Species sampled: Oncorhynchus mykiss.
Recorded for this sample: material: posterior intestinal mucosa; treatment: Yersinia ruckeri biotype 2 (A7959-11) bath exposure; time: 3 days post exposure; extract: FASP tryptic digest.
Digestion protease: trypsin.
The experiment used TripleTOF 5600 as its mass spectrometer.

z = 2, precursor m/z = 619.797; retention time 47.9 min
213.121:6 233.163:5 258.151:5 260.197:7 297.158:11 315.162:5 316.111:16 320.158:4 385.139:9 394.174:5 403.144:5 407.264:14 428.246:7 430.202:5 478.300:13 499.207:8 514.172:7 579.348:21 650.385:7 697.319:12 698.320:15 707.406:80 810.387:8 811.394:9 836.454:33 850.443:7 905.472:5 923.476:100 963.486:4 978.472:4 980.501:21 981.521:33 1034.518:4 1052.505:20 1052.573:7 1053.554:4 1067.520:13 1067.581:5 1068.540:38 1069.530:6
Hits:
  DAESEGATAFLK, probability 0.99
Elemental formula: C53H83N13O21; Calculated mass: 1237.5826 Da; Cleavages seen: 8 of 11; Residues the ladder does not order: D1-E3, L11-K12
Assigned peaks:
mz,ion
260.197,y2 +LK
407.264,y3 +F
478.300,y4 +A
579.348,y5 +T
650.385,y6 +A
707.406,y7 +G
836.454,y8 +E
923.476,y9 +S
316.111,b3 +DAE
403.144,b4 +S
905.472,y9-H2O
1034.518,y10-H2O
385.139,b4-H2O
514.172,b5-H2O
320.158,TAF internal